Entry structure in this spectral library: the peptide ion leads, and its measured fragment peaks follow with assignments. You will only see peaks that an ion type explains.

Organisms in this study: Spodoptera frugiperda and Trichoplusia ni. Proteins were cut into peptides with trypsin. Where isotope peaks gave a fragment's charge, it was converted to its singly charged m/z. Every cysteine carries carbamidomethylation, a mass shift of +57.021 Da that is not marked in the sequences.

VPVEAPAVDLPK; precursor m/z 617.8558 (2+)
129.1027|0.11 [y1-H2O+]
130.0863|0.05 [y1-NH3+]
147.1127|0.11 [y1+]
169.1337|0.65 [a2+]
197.1290|0.66 [b2+]
244.1670|0.37 [y2+]
268.1673|0.08 [int. PAV]
326.1709|0.26 [int. PVE]
383.1935|0.07 [int. PAVD]
397.2085|0.11 [int. PVEA]
496.2760|0.31 [b5+]
739.4350|0.73 [y7+]
810.4744|0.43 [y8+]
939.5182|1.00 [y9+]
1038.5957|0.41 [y10+]
1135.6426|0.72 [y11+]
Match confidence: 99%

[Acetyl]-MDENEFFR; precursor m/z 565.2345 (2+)
120.0810|0.11 [F immonium]
146.0634|0.39 [a1+]
158.0923|0.11 [y1-NH3+]
174.0584|0.37 [b1+]
175.1192|1.00 [y1+]
217.0822|0.14 [int. DE-CO]
245.0767|0.09 [int. DE]
289.0860|0.12 [b2+]
469.2539|0.17 [y3+]
598.2928|0.11 [y4+]
712.3416|0.64 [y5+]
841.3881|0.15 [y6+]
939.3798|0.13 [y7-NH3+]
956.4026|0.94 [y7+]
Match confidence: 99%

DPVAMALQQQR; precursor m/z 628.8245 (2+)
175.1186|0.53 [y1+]
185.0919|0.18 [a2+]
213.0872|0.22 [b2+]
312.1550|0.20 [b3+]
383.1939|0.29 [b4+]
620.3147|0.83 [parent-NH3++]
743.4203|0.69 [y6+]
874.4658|0.78 [y7+]
945.4927|1.00 [y8+]
Match confidence: 98%

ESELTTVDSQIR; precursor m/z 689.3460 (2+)
175.1193|0.04 [y1+]
189.0881|0.03 [a2+]
197.1283|0.03 [int. LT-H2O]
199.0707|0.15 [b2-H2O+]
215.1386|0.03 [int. LT]
217.0822|0.10 [b2+]
243.1328|0.05 [int. EL]
288.2040|0.03 [y2+]
328.1140|0.25 [b3-H2O+]
346.1248|0.20 [b3+]
399.2363|0.04 [y3-NH3+]
503.2921|0.22 [y4+]
542.2440|0.08 [b5-H2O+]
618.3242|0.41 [y5+]
717.3914|0.24 [y6+]
818.4379|0.70 [y7+]
901.4813|0.03 [y8-H2O+]
919.4849|1.00 [y8+]
1032.5717|0.37 [y9+]
1161.6105|0.04 [y10+]
Match confidence: 99%

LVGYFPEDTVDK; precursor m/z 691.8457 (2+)
120.0810|0.06 [F immonium]
129.1020|0.01 [y1-H2O+]
136.0759|0.07 [Y immonium]
147.1129|0.02 [y1+]
185.1651|0.55 [a2+]
193.0974|0.05 [int. GY-CO]
213.1600|0.22 [b2+]
221.0930|0.04 [int. GY]
227.1028|0.02 [int. PE]
262.1400|0.05 [y2+]
270.1815|0.15 [b3+]
320.1611|0.05 [int. VGY]
342.1299|0.10 [int. PED]
361.2067|0.02 [y3+]
368.1606|0.07 [int. GYF]
405.2497|0.10 [a4+]
433.2459|0.02 [b4+]
443.1775|0.07 [int. PEDT]
462.2565|0.12 [y4+]
467.2275|0.02 [int. VGYF]
489.1985|0.02 [int. FPED]
542.2449|0.05 [int. PEDTV]
577.2832|0.09 [y5+]
657.2733|0.11 [int. PEDTVD]
706.3284|0.03 [y6+]
785.3654|0.05 [y7-H2O+]
803.3787|1.00 [y7+]
932.4327|0.04 [y8-H2O+]
950.4476|0.47 [y8+]
1113.5131|0.08 [y9+]
1152.5194|0.03 [y10-H2O+]
1170.5323|0.85 [y10+]
1269.6045|0.04 [y11+]
Match confidence: 99%